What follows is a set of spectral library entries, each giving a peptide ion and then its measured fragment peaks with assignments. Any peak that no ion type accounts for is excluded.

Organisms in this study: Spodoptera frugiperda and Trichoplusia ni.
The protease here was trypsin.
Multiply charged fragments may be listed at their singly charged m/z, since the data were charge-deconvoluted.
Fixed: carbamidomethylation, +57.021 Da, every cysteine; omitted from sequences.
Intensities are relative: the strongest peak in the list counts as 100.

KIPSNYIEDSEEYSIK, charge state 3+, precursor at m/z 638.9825
129.102 = 33 <y(1)-H2O>
130.087 = 3 <y(1)-NH3>
136.076 = 48 <Y immonium>
147.113 = 14 <y(1)>
199.071 = 3 <int SE-H2O>
201.125 = 3 <int SI>
203.067 = 3 <int DS>
217.082 = 5 <int SE>
242.187 = 6 <b(2)>
260.197 = 5 <y(2)>
281.124 = 4 <int PSN-H2O>
299.135 = 11 <int PSN>
346.126 = 3 <int SEE>
347.230 = 23 <y(3)>
352.194 = 3 <b(6)++>
462.200 = 49 <int PSNY>
510.291 = 21 <y(4)>
523.290 = 17 <b(5)-NH3>
540.317 = 22 <b(5)>
675.381 = 20 <a(6)>
686.358 = 23 <b(6)-NH3>
703.379 = 65 <b(6)>
768.376 = 15 <y(6)>
788.467 = 4 <a(7)>
816.457 = 3 <b(7)>
838.383 = 3 <y(7)-NH3>
855.405 = 25 <y(7)>
970.448 = 30 <y(8)>
1081.475 = 17 <y(9)-H2O>
1099.480 = 100 <y(9)>
1212.562 = 3 <y(10)>
Posterior probability: 99%

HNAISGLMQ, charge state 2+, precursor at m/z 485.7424
130.050 = 44 <y(1)-NH3>
147.077 = 100 <y(1)>
252.109 = 24 <b(2)>
258.147 = 2 <int ISG>
261.091 = 7 <y(2)-NH3>
278.118 = 39 <y(2)>
281.642 = 2 <b(6)-H2O++>
305.136 = 7 <b(3)-H2O>
323.147 = 16 <b(3)>
408.236 = 6 <a(4)>
436.231 = 19 <b(4)>
505.253 = 2 <b(5)-H2O>
523.258 = 2 <b(5)>
552.289 = 3 <a(6)>
562.271 = 7 <b(6)-H2O>
563.262 = 2 <b(6)-NH3>
580.286 = 47 <b(6)>
665.374 = 34 <a(7)>
675.362 = 9 <b(7)-H2O>
676.348 = 15 <b(7)-NH3>
693.369 = 70 <b(7)>
702.358 = 2 <y(7)-NH3>
796.420 = 3 <a(8)>
824.407 = 15 <b(8)>
Posterior probability: 99%

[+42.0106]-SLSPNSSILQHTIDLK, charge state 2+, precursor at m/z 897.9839
147.112 = 7 <y(1)>
212.103 = 26 <int PN>
225.123 = 62 <b(2)-H2O>
243.133 = 26 <b(2)>
260.197 = 28 <y(2)>
299.137 = 22 <int SPN>
312.155 = 11 <b(3)-H2O>
330.163 = 9 <b(3)>
375.226 = 7 <y(3)>
589.358 = 11 <y(5)>
726.415 = 29 <y(6)>
837.439 = 9 <y(7)-NH3>
854.470 = 8 <y(7)>
967.564 = 27 <y(8)>
1167.671 = 9 <y(10)>
1206.610 = 11 <b(11)>
1368.744 = 8 <y(12)>
1465.801 = 100 <y(13)>
Posterior probability: 99%

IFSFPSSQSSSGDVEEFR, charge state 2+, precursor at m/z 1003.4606
120.081 = 7 <F immonium>
157.097 = 1 <int PS-CO>
175.119 = 4 <y(1)>
185.093 = 1 <int PS>
207.113 = 4 <int FS-CO>
233.165 = 12 <a(2)>
235.108 = 3 <int FS>
261.160 = 15 <b(2)>
322.188 = 7 <y(2)>
330.180 = 17 <b(3)-H2O>
348.191 = 12 <b(3)>
400.184 = 2 <int PSSQ>
451.231 = 4 <y(3)>
477.245 = 1 <b(4)-H2O>
580.278 = 3 <y(4)>
679.341 = 11 <b(6)>
851.396 = 5 <y(7)>
938.423 = 8 <y(8)>
1025.456 = 13 <y(9)>
1112.485 = 19 <y(10)>
1223.536 = 4 <y(11)-NH3>
1240.538 = 6 <y(11)>
1327.579 = 13 <b(13)>
1414.613 = 17 <y(13)>
1493.634 = 10 <y(14)-H2O>
1511.663 = 100 <y(14)>
1658.745 = 9 <y(15)>
1745.757 = 7 <y(16)>
Posterior probability: 99%